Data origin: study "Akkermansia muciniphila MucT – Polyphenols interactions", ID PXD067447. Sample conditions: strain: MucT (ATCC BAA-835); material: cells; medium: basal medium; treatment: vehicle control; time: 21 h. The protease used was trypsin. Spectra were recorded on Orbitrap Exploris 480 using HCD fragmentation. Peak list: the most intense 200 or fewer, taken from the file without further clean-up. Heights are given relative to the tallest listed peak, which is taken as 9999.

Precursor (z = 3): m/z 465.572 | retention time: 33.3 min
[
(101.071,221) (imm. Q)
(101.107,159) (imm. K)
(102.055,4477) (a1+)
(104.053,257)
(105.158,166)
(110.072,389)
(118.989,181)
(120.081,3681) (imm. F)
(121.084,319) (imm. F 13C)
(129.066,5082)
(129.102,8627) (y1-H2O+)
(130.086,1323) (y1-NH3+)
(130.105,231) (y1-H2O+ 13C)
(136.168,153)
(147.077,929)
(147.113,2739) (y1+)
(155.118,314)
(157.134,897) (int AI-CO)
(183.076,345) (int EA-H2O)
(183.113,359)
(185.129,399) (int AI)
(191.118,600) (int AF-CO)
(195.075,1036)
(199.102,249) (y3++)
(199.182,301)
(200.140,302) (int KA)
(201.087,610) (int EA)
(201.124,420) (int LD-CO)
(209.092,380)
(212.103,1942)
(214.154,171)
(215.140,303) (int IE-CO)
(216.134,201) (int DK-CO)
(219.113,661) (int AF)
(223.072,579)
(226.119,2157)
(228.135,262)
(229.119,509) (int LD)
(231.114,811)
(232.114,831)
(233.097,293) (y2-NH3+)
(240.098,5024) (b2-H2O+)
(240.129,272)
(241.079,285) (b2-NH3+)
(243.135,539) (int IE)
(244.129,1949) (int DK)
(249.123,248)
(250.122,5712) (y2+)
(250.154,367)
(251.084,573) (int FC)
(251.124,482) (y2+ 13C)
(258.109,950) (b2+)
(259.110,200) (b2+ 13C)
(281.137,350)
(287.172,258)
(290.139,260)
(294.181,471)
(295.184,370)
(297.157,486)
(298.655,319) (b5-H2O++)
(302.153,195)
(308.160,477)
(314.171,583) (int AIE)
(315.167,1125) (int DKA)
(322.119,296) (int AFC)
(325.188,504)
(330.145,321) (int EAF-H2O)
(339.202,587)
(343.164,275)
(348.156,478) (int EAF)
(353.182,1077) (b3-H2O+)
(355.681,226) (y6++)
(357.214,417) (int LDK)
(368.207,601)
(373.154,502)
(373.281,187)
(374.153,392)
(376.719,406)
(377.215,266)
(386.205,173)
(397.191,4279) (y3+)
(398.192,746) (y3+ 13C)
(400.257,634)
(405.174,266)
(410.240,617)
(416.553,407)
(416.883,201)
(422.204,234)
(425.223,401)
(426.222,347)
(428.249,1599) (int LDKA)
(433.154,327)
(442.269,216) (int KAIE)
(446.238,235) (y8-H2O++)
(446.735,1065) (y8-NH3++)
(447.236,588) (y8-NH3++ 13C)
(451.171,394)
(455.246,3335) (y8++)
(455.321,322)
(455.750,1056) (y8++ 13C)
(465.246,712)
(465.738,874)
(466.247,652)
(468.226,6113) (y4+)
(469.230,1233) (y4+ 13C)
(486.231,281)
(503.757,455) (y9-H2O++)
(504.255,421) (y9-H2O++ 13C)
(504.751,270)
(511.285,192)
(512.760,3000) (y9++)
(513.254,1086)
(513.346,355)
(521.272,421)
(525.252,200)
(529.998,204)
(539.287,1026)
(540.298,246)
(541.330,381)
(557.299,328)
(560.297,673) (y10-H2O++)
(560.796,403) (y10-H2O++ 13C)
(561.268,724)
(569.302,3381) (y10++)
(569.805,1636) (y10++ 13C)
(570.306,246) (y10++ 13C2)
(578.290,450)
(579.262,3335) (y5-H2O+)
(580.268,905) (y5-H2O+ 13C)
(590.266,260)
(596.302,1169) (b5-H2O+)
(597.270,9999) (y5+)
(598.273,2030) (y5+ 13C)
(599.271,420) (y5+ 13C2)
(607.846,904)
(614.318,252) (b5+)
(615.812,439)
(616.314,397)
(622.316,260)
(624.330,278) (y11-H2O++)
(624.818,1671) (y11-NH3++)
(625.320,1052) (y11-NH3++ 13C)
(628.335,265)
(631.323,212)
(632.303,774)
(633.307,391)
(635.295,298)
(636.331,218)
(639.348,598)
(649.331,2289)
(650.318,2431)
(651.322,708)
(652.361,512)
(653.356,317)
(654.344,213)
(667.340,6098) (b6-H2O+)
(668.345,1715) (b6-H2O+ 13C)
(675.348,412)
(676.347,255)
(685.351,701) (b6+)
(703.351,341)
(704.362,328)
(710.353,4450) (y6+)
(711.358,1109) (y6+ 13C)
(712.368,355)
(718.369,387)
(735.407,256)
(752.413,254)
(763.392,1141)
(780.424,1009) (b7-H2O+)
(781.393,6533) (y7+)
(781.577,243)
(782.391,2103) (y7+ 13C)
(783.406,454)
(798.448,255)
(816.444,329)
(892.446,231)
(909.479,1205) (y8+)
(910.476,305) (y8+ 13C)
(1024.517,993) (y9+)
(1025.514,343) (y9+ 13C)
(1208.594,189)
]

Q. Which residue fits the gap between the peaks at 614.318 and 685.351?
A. Measured gap 71.033 versus residue mass 71.037: a match to alanine (A).

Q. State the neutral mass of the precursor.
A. 1393.694 Da, obtained as 3 × (m/z − 1.00728).

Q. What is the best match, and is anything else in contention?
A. EQLDKAIEAFCK (0.99)

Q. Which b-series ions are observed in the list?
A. b2, b5 and b6.

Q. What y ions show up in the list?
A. y1, y2, y3, y4, y5, y6, y7, y8, y9 and y10.